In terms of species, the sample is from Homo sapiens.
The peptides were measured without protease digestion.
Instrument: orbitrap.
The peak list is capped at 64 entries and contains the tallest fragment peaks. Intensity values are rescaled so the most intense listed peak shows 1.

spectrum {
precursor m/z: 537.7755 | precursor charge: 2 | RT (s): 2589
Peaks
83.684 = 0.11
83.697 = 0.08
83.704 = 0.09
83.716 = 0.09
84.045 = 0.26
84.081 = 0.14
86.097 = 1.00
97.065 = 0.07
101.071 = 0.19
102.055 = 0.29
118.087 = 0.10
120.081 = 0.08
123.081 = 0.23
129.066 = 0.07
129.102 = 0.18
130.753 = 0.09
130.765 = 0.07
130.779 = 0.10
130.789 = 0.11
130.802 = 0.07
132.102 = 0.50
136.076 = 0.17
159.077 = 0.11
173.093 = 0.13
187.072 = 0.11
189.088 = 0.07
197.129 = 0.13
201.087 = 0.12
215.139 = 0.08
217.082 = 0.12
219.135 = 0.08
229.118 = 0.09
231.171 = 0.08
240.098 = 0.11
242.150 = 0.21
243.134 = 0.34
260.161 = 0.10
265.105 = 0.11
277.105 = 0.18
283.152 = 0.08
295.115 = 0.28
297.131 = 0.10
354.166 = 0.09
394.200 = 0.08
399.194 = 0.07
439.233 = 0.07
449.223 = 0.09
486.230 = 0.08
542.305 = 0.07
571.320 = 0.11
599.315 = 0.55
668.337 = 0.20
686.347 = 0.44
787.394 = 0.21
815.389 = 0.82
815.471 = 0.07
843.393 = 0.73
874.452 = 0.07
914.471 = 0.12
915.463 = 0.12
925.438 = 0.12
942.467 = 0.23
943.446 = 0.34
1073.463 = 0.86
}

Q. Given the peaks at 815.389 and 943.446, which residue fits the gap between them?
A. Gap of 128.057 observed, consistent with residue mass 128.059 for glutamine (Q).

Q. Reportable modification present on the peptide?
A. Nope.

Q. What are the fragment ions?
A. {"y1 +I": 132.102, "y2 +Q": 260.161, "b2 +AE": 201.087, "b4 +RE": 486.230, "b5 +L": 599.315, "b6 +S": 686.347, "b7 +E": 815.389, "b8 +Q": 943.446, "y2-H2O": 242.150, "y2-NH3": 243.134, "b6-H2O": 668.337, "b7-H2O(2+)": 399.194, "b8-H2O": 925.438, "a2": 173.093, "a5": 571.320, "a7": 787.394, "internal-SE-CO": 189.088, "internal-SE": 217.082, "Imm-E-H2O": 84.045, "Imm-L/I": 86.097, "Imm-Q": 101.071, "Imm-E": 102.055}

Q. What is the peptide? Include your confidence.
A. AERELSEQI
Estimated confidence: 0.99

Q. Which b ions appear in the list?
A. b2, b4, b5, b6, b7 and b8.

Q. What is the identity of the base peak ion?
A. The signal at m/z 86.097 is annotated Imm-L/I: the immonium ion of leucine or isoleucine.

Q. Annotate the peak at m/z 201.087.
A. What appears at m/z 201.087 is b2, namely the first 2 residues (AE), charge 1+.

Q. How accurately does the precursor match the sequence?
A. Since the calculated m/z is 537.7749, the error works out to +1.1 ppm.